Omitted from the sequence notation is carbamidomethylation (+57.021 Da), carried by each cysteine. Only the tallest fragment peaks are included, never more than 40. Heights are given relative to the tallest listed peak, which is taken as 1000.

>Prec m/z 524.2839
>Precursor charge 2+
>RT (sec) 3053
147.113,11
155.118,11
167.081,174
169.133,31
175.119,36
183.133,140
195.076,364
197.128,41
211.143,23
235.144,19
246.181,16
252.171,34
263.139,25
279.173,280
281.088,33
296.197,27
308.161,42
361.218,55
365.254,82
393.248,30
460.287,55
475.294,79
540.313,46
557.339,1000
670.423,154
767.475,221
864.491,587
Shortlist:
- LS(ph)PLPVVSR, secure
Chemical formula: C44H79N12O15P; Calculated monoisotopic mass: 1046.5525 Da; Cleavages seen: 6 of 8; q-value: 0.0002; Species: Homo sapiens; Residues whose order the peaks leave open: L1-S2, V7-S8
Fragment ions: 169.133 PV-CO internal, 175.119 y1, 197.128 PV internal, 211.143 PL internal, 279.173 y5(2+), 281.088 b2, 296.197 PVV internal, 361.218 y3, 393.248 b4-H3PO4, 460.287 y4, 475.294 precursor-H3PO4(2+), 540.313 y5-NH3, 557.339 y5, 670.423 y6, 767.475 y7

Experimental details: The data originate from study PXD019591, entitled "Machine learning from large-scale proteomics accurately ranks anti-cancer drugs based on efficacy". Organism of origin: Homo sapiens. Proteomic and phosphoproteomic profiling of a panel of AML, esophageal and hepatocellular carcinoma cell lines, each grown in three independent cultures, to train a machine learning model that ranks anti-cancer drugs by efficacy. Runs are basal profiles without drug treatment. Experimental condition: material: cancer cell line. Protein digestion was performed with trypsin. The experiment used Q Exactive Plus as its mass spectrometer.